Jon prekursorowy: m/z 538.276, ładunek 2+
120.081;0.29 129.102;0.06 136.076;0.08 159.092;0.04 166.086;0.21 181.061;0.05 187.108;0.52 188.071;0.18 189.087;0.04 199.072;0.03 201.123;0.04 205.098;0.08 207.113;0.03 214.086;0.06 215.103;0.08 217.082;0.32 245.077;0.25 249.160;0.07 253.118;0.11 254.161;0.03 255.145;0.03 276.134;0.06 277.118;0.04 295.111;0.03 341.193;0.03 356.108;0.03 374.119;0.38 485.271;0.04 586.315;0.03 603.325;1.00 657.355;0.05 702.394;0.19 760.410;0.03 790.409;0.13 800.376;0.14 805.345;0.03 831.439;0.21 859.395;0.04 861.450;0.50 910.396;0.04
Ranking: {"DVATKVGEAW": "probable, 90%"}
PTMs: none
Elemental formula: C48H74N12O16
Theoretical neutral mass: 1074.5346 Da
Share of listed intensity explained: 25%
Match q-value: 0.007
What each peak is: immonium W 159.092 | a2 187.108 | y1 205.098 | b2 215.103 | y2 276.134 | y7 790.409 | y8 861.450

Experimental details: Organism: Homo sapiens. Peptides analyzed as is, no protease digest. Run on Orbitrap Ascend.